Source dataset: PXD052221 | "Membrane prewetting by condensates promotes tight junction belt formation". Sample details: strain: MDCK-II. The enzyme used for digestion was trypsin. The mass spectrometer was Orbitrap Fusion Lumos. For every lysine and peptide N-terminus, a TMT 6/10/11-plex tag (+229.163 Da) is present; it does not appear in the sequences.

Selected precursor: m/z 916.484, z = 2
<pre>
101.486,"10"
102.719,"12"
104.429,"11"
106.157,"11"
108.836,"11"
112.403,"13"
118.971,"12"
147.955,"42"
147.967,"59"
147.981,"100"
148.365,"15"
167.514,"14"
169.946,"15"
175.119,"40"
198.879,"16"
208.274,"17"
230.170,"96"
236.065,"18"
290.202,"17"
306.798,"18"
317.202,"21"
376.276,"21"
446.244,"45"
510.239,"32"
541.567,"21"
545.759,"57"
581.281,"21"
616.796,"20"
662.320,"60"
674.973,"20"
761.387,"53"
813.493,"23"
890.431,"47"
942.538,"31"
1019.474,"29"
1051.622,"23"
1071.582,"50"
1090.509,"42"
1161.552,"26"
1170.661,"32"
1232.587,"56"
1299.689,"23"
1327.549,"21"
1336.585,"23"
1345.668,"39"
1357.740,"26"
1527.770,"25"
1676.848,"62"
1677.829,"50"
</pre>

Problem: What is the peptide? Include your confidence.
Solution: SESEVEEAAAIIAQR
Probability: 0.99

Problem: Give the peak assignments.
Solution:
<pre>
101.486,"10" ?
102.719,"12" ?
104.429,"11" ?
106.157,"11" ?
108.836,"11" ?
112.403,"13" ?
118.971,"12" ?
147.955,"42" ?
147.967,"59" ?
147.981,"100" ?
148.365,"15" ?
167.514,"14" ?
169.946,"15" ?
175.119,"40" y1
198.879,"16" ?
208.274,"17" ?
230.170,"96" whole tag
236.065,"18" ?
290.202,"17" ?
306.798,"18" ?
317.202,"21" b1
376.276,"21" ?
446.244,"45" b2
510.239,"32" ?
541.567,"21" ?
545.759,"57" ?
581.281,"21" ?
616.796,"20" ?
662.320,"60" b4
674.973,"20" ?
761.387,"53" b5
813.493,"23" y8
890.431,"47" b6
942.538,"31" y9
1019.474,"29" b7
1051.622,"23" ?
1071.582,"50" y10
1090.509,"42" b8
1161.552,"26" b9
1170.661,"32" ?
1232.587,"56" b10
1299.689,"23" y12
1327.549,"21" ?
1336.585,"23" ?
1345.668,"39" b11
1357.740,"26" ?
1527.770,"25" ?
1676.848,"62" ?
1677.829,"50" ?
</pre>

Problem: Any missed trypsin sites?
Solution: The peptide contains none.

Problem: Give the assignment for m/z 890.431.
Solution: Identity of m/z 890.431: b6 - the first 6 residues (SESEVE), charge 1+.

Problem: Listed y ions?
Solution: y1, y8, y9, y10 and y12.

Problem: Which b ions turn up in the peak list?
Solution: b1, b2, b4, b5, b6, b7, b8, b9, b10 and b11.